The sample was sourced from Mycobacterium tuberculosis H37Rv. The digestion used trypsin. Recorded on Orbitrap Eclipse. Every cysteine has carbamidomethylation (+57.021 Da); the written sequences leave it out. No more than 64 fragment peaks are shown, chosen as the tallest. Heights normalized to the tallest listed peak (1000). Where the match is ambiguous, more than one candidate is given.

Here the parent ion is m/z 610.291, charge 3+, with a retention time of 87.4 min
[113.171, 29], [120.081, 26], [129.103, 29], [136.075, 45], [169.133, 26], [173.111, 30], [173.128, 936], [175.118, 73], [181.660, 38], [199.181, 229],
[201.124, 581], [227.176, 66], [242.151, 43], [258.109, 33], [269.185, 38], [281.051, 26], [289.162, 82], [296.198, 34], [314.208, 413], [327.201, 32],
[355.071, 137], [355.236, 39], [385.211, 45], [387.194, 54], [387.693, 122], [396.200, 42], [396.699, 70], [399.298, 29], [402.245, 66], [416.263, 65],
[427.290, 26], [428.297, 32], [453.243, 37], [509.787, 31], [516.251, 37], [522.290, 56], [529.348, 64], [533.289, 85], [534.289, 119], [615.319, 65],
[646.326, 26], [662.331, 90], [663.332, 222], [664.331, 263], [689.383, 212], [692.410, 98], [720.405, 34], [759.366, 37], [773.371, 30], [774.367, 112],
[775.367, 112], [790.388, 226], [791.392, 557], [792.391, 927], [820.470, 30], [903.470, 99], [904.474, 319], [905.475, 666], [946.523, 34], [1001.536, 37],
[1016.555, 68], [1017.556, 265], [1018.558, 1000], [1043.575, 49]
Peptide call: M[Oxidation]IATTCDAEQYLAAVR
Posterior probability: 90%
Mods: oxidation on M1; Theoretical neutral mass: 1827.8495 Da; Share of listed intensity explained: 4%; Taxon: Mycobacterium tuberculosis; Observed mass: 1827.851 Da; Order not shown by the fragments: M1-E9, A13-V15
Fragment assignments: 136.075 -> Y immonium, 175.118 -> y1, 416.263 -> y4, 516.251 -> b5-H2O, 529.348 -> y5, 692.410 -> y6, 820.470 -> y7
Apparently also in the isolation window: TVLIQEMINR, charge 2, m/z 608.84; its peaks: 201.124 -> b2, 289.162 -> y2, 314.208 -> b3, 402.245 -> y3, 427.290 -> b4, 533.289 -> y4, 662.331 -> y5, 790.388 -> y6, 903.470 -> y7, 1016.555 -> y8